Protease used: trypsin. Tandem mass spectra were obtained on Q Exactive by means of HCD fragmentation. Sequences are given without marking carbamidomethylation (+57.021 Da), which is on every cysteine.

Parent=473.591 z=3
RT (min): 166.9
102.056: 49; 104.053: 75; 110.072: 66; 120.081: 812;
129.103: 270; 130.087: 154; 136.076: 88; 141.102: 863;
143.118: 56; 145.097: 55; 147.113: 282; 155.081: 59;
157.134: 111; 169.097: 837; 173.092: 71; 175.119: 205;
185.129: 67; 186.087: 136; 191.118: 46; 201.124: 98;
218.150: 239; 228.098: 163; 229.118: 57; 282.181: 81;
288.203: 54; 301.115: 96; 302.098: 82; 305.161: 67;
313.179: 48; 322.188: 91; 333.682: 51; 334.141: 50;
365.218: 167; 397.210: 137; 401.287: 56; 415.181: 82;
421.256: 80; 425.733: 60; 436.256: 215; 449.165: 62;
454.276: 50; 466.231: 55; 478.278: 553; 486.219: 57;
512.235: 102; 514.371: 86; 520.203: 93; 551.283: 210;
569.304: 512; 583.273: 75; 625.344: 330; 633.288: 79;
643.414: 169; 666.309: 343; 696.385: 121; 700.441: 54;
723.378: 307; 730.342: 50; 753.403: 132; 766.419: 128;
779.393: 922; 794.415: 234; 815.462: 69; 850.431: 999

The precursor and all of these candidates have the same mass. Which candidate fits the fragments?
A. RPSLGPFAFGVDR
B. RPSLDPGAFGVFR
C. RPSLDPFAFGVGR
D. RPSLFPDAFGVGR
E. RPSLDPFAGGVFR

B; RPSLDPGAFGVFR. Matched b and y ions stand at 2 for A, 14 for B, 6 for C, 2 for D and 9 for E.

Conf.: 99%
Ion assignments: 120.081 immonium F; 175.119 y1; 305.161 y2-NH3; 313.179 y5++; 322.188 y2; 333.682 b6++; 421.256 y3; 425.733 y8++; 454.276 b4; 478.278 y4; 569.304 b5; 625.344 y5; 696.385 y6; 723.378 b7; 753.403 y7; 766.419 a8; 794.415 b8